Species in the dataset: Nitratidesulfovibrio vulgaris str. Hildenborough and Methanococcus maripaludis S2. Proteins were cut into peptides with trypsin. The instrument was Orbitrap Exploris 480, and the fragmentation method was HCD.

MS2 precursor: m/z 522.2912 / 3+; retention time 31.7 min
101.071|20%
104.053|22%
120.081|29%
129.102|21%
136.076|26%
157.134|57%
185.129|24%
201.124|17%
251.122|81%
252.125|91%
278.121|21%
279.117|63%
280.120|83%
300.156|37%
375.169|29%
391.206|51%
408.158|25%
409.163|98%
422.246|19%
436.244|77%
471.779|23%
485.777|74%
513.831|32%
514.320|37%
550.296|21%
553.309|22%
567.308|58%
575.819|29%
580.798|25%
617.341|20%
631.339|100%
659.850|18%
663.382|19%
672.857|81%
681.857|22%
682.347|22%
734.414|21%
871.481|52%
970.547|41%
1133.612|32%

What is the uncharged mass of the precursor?
Multiplying (m/z − 1.00728) by 3 gives a neutral mass of 1563.852 Da.

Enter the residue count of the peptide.
Its length is 14 residues.

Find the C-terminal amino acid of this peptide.
That is alanine (A).

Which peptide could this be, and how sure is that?
ALDIHLAHVYQTLA (secure, 99%)

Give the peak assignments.
Imm-Q 101.071; Imm-Y 136.076; a2 157.134; b2 185.129; b3 300.156; b8^2 436.244; b9^2 485.777; b5 550.296; b10^2 567.308; b11^2 631.339; b6 663.382; b12-H2O^2 672.857; b12^2 681.857; b7 734.414; b8 871.481; b9 970.547; b10 1133.612

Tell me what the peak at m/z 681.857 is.
That's b12^2 at m/z 681.857, in other words the first 12 residues (ALDIHLAHVYQT), charge 2+.